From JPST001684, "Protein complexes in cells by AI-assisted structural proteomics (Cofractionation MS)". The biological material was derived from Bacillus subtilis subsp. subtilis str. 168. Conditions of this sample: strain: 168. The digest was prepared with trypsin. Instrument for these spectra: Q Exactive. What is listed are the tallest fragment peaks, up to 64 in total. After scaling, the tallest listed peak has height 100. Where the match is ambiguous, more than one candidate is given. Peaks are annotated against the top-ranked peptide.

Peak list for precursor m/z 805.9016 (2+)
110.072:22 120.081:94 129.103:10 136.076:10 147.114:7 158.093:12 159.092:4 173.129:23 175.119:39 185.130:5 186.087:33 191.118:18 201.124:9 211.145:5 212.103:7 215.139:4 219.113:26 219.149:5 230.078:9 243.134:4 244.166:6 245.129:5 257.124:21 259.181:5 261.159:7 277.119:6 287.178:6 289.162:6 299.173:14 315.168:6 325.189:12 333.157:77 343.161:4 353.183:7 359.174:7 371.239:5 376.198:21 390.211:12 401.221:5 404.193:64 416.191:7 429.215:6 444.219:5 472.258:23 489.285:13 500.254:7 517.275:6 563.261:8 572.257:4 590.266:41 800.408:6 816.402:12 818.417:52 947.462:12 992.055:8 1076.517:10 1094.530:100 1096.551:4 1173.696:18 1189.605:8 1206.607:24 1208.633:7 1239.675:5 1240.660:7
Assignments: 175.12 = y1 +R; 289.16 = y2 +N; 390.21 = y3 +T; 818.42 = y6 +PLW[Dioxidation]; 947.46 = y7 +E; 1094.53 = y8 +F; 219.11 = b2 +FA; 333.16 = b3 +N; 404.19 = b4 +A; 517.28 = b5 +I; 158.09 = y1-NH3; 590.27 = y4-H2O; 800.41 = y6-H2O; 1076.52 = y8-H2O; 1189.61 = y9-H2O; 500.25 = b5-NH3; 191.12 = a2; 376.20 = a4; 489.29 = a5; 185.13 = internal-AI; 186.09 = internal-AN; 211.15 = internal-PL; 257.12 = internal-ANA; 261.16 = internal-IF; 277.12 = internal-FE; 299.17 = internal-NAI; 429.22 = internal-PLW[Dioxidation]; 120.08 = imm. F; 159.09 = imm. W
Interpretation: FANAIFEPLW[Dioxidation]TNR (good, 85%) or another sequence or form (speculative, 15%)
Share of listed intensity explained: 70%
Cleavages seen: 9 of 12
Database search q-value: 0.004
Protein: Glucose-6-phosphate 1-dehydrogenase (zwf, P54547)
Location: 194-206
Protein's organism: Bacillus subtilis
Neutral mass: 1609.789 Da